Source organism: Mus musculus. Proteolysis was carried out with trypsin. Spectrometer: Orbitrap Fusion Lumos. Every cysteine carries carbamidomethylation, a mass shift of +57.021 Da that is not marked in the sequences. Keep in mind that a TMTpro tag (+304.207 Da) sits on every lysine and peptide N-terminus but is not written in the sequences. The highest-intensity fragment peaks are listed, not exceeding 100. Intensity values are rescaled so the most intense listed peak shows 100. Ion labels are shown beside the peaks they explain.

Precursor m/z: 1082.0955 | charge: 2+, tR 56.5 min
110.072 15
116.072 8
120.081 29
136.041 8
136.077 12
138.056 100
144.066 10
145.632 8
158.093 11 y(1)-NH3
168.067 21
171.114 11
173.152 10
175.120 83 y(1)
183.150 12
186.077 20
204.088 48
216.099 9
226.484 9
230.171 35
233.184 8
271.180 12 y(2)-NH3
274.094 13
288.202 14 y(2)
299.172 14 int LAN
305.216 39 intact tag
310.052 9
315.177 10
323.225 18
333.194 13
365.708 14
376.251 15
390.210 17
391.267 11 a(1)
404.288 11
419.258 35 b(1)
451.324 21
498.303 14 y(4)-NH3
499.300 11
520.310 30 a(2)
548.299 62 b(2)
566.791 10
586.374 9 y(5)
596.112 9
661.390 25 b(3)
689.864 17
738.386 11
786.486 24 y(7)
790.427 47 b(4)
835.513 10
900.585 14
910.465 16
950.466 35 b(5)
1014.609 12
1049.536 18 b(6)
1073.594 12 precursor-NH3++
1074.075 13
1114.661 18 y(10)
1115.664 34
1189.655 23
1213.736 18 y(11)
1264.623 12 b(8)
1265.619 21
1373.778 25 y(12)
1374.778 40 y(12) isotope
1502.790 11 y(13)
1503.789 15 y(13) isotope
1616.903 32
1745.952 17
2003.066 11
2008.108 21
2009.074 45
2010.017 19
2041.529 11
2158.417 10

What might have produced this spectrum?
NELECVTNISLANIIR
ID confidence: very high

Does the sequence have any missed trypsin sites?
No missed sites.

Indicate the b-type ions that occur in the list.
b1, b2, b3, b4, b5, b6 and b8.

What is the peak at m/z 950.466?
The peak at m/z 950.466 is assigned to b(5), which represents the first 5 residues (NELEC), charge 1+.